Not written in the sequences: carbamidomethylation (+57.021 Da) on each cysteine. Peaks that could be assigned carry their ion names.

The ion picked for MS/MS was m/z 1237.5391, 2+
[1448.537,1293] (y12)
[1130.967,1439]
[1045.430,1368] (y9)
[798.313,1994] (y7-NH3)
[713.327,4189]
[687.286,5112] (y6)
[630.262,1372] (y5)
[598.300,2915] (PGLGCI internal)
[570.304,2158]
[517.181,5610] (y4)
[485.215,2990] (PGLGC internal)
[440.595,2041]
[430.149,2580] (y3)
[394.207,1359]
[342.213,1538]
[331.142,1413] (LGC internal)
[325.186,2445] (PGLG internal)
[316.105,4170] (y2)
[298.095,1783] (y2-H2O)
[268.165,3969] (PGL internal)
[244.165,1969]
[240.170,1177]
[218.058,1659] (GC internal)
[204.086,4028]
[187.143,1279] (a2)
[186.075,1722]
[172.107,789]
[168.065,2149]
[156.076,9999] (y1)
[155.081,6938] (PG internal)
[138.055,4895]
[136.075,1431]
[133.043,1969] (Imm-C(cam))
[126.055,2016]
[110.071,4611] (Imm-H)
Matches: {"LTPGLGCIDVNECTEQGLSNCH": "probable"}
PTMs: only the fixed ones; Elemental formula: C99H160N30O38S3; Calculated monoisotopic mass: 2473.0672 Da; Share of listed intensity explained: 67%; Cleavages seen: 8 of 21; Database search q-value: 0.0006; Protein match: Uromodulin (Umod, P27590); Location: 101-122; Species: Rattus norvegicus; Specificity: one end was not made by the enzyme

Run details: Taxon: Rattus norvegicus. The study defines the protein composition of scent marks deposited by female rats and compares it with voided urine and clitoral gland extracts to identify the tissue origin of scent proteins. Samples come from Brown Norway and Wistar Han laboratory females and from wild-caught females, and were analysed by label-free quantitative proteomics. Experimental condition: method: nanoLC-MS/MS, data-dependent acquisition, label-free. Proteins were cut into peptides with trypsin.